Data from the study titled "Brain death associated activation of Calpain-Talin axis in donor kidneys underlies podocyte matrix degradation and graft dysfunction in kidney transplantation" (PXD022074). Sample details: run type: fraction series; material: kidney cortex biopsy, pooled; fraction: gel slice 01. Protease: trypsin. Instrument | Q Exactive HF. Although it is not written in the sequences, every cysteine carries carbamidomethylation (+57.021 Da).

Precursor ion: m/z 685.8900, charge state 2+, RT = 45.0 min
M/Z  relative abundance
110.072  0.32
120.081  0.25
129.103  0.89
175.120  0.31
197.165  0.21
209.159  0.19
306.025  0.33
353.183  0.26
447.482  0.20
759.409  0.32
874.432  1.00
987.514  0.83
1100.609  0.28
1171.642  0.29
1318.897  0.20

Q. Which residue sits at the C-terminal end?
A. Residue: arginine (R).

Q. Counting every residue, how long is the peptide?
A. Residue count: 13.

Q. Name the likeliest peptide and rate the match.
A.
  KAALLDQALSNAR, firm

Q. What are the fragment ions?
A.
874.432: y8+
987.514: y9+
759.409: y7+
175.120: y1+
1171.642: y11+
1100.609: y10+

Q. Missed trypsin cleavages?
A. Count: 1. Location: after K1.

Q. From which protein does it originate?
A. Isoform 2 of Microtubule-actin cross-linking factor 1, isoforms 1/2/3/4/5 (MACF1, Q9UPN3-2), residues 3486 to 3498; the same sequence is also encoded elsewhere (other genes: 1).

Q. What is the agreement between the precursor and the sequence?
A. Calculated m/z 685.8912 implies an error of -1.7 ppm.

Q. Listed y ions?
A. y1, y7, y8, y9, y10 and y11.